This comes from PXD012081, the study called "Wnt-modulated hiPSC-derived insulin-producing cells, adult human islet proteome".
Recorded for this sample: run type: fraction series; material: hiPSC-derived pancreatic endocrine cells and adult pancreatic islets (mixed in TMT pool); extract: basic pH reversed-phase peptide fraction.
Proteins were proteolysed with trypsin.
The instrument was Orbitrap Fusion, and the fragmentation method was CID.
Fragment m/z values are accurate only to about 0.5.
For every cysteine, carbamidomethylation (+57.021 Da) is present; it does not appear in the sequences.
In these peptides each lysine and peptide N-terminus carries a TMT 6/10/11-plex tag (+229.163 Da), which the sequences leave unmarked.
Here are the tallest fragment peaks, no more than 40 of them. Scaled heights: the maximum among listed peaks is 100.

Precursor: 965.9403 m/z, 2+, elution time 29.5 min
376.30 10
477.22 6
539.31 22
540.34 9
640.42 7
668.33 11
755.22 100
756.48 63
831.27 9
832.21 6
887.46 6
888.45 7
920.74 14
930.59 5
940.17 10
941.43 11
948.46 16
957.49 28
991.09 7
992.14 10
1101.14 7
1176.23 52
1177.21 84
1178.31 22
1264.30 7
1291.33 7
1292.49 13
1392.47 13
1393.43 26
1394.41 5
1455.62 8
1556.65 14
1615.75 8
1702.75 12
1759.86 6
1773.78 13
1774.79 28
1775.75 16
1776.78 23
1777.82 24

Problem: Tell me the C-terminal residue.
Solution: Lysine, K.

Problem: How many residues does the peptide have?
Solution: Residue count: 11.

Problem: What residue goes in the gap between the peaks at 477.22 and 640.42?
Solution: A difference of 163.20 is observed; it matches tyrosine (Y), residue mass 163.06.

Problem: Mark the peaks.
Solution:
m/z 755.22: b4
m/z 1176.23: y7
m/z 539.31: y2
m/z 1392.47: b9
m/z 668.33: y3
m/z 940.17: b6
m/z 376.30: y1
m/z 540.34: y2 isotope
m/z 831.27: y4
m/z 640.42: b3
m/z 1291.33: y8
m/z 477.22: b2
m/z 832.21: y4 isotope

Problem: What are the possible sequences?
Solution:
1. SCYDGQCYEYK | 99%

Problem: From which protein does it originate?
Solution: Thrombospondin type-1 domain-containing protein 7A (THSD7A, Q9UPZ6), residues 1468 to 1478.

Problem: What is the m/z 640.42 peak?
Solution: Ion b3 is the peak at m/z 640.42: the first 3 residues (SCY), charge 1+.

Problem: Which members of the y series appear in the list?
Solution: y1, y2, y3, y4, y7 and y8.